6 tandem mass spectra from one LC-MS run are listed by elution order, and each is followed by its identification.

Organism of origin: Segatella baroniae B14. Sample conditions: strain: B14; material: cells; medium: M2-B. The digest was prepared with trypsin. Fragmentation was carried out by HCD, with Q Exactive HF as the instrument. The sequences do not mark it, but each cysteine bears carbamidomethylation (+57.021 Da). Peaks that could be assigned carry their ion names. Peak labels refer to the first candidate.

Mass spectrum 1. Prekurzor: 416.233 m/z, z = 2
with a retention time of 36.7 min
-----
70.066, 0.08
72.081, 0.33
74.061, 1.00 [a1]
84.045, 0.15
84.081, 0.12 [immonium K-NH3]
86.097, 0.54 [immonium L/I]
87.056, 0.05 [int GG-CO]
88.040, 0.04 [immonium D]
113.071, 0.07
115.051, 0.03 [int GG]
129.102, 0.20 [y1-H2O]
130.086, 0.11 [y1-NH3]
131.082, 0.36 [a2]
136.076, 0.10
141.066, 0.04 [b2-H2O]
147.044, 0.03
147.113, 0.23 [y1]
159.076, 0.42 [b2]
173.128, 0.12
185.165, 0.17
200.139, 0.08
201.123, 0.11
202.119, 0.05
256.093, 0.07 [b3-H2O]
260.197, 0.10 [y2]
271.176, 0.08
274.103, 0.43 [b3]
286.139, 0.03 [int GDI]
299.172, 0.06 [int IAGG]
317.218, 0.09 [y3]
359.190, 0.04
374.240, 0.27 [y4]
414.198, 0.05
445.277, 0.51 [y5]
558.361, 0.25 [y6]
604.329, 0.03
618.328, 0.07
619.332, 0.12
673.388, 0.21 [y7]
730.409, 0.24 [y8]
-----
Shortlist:
1) TGDIAGGLK (99%)
Protein match: Tetratricopeptide repeat domain protein (PBR_1066, D8DUP6)

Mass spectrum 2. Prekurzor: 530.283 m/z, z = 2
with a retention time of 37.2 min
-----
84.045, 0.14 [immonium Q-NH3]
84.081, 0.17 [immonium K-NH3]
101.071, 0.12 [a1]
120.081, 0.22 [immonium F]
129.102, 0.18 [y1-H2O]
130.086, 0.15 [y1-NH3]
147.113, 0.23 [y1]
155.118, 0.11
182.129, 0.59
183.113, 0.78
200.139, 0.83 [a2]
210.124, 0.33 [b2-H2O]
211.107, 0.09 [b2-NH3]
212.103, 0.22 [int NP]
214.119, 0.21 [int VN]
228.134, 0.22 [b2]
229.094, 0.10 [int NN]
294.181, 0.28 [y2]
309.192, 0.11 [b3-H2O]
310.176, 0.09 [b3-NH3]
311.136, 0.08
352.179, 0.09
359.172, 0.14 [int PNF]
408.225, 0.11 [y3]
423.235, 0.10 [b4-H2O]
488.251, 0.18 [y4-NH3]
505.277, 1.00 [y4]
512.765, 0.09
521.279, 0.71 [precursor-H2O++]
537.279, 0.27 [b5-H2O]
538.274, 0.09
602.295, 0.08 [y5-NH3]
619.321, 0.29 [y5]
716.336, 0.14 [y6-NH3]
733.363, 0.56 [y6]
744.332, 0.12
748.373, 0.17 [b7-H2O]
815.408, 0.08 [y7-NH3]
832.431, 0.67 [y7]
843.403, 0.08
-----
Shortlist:
1) QVVNNPNFK (99%)
Protein match: Glutaredoxin-related protein (PBR_0211, D8DV48)

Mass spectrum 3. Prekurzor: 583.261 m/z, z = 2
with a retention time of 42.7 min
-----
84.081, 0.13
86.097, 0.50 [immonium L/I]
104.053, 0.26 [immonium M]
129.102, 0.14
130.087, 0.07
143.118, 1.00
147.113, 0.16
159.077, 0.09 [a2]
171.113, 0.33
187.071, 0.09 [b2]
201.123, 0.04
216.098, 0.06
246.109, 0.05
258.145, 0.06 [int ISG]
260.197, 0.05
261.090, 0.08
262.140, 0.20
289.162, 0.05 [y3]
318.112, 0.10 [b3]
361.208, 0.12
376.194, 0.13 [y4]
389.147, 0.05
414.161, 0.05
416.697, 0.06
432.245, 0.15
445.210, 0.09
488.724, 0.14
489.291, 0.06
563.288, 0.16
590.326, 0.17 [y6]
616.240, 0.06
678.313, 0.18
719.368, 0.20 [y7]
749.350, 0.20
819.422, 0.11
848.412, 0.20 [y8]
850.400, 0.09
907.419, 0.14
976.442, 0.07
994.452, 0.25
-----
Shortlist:
1) DAMEETISGGR (99%)
Protein match: Six-hairpin glycosidase (PBR_1230, D8DV30)

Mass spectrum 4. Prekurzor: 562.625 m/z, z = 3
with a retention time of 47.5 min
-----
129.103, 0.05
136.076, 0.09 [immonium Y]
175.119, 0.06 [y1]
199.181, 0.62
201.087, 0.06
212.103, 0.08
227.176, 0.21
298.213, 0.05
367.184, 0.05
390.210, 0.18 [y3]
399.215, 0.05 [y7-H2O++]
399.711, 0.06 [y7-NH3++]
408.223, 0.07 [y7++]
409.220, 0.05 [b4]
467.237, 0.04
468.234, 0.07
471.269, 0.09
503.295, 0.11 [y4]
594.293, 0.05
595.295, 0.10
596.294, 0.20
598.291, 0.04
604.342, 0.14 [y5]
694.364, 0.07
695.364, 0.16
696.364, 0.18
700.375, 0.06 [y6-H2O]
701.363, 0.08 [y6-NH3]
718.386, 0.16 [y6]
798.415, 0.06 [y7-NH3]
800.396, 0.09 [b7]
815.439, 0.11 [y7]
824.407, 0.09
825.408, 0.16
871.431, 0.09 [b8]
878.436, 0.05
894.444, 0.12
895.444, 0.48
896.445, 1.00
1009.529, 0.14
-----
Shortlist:
1) IAHSIYDAPNTISQR (99%)
Protein match: CHU large protein candidate polyfunctional acetylxylan esterase/B-xylosidase/a-L-arabinofuranosidase, CBM9 module, Glycoside Hydrolase Family 43 protein and Carbohydrate Esterase Family 6 protein (PBR_0392, D7SFG9)

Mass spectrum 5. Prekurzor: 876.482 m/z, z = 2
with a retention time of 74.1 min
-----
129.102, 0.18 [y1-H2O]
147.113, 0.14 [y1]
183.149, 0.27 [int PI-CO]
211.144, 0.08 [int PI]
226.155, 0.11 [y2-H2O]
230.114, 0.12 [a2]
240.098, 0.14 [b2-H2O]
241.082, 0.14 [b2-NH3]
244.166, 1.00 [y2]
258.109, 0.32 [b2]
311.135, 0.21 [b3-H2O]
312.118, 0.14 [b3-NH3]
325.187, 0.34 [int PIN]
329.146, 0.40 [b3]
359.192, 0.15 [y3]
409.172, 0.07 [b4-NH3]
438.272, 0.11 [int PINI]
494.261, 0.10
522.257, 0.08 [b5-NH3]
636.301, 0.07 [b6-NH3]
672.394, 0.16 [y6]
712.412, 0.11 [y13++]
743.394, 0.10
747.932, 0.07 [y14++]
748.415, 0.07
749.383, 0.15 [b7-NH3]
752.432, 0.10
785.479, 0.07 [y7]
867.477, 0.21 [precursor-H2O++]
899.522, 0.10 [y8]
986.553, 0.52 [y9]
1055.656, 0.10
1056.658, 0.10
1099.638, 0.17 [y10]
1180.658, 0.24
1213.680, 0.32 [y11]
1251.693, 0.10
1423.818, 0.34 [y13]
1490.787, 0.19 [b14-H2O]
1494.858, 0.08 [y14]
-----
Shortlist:
1) QEAPINISNLSLIDPK (99%)
Protein match: Large ribosomal subunit protein uL24 (rplX, D8E050)

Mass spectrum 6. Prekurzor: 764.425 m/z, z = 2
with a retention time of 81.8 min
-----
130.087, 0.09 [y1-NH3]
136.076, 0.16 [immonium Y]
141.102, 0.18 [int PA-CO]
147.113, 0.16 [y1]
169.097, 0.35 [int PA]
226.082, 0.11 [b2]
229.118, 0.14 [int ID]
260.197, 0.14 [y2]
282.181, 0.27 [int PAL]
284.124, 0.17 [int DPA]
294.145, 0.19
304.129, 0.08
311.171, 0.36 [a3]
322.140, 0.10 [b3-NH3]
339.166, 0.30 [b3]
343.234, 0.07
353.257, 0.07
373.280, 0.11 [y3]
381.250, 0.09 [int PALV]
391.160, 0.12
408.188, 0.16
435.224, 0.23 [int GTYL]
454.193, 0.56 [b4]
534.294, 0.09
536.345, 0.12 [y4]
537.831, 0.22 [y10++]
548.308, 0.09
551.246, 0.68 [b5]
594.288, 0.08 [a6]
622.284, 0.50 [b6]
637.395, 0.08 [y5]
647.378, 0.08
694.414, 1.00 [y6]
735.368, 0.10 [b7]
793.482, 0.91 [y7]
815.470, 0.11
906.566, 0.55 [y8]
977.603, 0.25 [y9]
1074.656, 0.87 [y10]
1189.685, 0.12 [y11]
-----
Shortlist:
1) (pyro)-QNIDPALVGTYLIK (99%)
Protein match: SusD/RagB family protein (PBR_2401, D8DUK8)